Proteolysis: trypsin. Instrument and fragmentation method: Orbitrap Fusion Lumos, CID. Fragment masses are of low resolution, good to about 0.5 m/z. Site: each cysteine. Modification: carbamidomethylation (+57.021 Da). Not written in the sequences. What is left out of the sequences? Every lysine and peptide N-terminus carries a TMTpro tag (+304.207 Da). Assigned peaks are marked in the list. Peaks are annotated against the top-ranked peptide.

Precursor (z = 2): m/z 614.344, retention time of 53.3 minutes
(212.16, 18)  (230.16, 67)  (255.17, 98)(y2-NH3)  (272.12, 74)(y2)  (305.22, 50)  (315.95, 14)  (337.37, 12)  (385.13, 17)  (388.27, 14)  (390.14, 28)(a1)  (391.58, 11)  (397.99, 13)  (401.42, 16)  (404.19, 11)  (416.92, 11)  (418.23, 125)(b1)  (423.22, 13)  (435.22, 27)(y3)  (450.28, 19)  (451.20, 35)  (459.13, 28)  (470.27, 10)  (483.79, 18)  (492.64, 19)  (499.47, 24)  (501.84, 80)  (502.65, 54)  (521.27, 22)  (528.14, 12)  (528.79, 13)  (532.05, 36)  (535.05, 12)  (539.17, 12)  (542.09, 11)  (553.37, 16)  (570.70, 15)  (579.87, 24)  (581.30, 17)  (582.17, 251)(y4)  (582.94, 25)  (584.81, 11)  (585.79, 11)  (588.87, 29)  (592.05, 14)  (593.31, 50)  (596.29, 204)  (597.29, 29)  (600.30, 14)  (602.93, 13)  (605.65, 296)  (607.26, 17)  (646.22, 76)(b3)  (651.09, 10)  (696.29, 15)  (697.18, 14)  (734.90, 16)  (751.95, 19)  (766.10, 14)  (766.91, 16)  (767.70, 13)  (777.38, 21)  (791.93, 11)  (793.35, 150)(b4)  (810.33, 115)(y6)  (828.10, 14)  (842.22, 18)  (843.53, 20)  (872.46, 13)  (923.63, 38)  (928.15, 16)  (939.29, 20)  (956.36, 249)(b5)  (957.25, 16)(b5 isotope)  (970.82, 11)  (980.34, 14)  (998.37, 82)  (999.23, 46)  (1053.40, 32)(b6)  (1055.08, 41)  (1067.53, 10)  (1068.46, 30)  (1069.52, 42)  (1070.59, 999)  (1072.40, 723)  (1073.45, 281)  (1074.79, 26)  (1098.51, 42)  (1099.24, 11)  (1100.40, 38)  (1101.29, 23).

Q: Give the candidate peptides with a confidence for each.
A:
1. LNNFYPR (prob. 99%)

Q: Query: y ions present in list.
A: y2, y3, y4 and y6.

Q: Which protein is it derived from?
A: Immunoglobulin kappa constant (IGKC, P01834), residues 29 to 35; the same sequence is also encoded elsewhere (other genes: 1).

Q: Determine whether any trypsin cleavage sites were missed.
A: No, none.

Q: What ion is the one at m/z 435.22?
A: The ion y3 gives the peak at m/z 435.22; it corresponds to the last 3 residues (YPR), charge 1+.